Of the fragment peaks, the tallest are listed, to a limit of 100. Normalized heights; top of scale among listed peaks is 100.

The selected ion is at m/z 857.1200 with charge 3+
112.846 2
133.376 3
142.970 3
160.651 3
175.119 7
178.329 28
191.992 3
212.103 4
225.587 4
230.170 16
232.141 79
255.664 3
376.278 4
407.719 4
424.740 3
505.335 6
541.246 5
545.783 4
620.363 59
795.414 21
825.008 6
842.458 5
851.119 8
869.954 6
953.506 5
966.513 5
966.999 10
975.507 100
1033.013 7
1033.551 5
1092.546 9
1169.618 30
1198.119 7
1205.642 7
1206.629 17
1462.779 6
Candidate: FK[TMT6plex]DPNC[Carbamidomethyl]VGTVLASRPHTLDGR
Probability correct: 90%
Chemical formula: C108[13C]4H182N33[15N]O33S | Calculated mass: 2568.3434 Da | Error: -2.0 ppm | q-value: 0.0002 | Precursor neutral mass: 2568.338 Da
Fragment ions: y18^2 = 975.507, y2 = 232.141, b3 = 620.363, b19^2 = 1169.618, y7 = 795.414, cleaved tag = 230.170, y18-NH3^2 = 966.999, y10-NH3 = 1092.546, precursor-H2O^3 = 851.119, y11-NH3 = 1205.642, b20^2 = 1198.119, y19^2 = 1033.013, y1 = 175.119, y14-NH3 = 1462.779, b2 = 505.335, y16^2 = 869.954, y18-H2O^2 = 966.513, b5-NH3^2 = 407.719, int PN = 212.103, b7^2 = 545.783

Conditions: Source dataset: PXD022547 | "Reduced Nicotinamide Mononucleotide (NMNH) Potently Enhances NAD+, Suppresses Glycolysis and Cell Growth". Species sampled: Homo sapiens. Experimental condition: material: cultured cells. The peptides come from proteins digested with trypsin. Instrument = Orbitrap Fusion Lumos; fragmentation = HCD.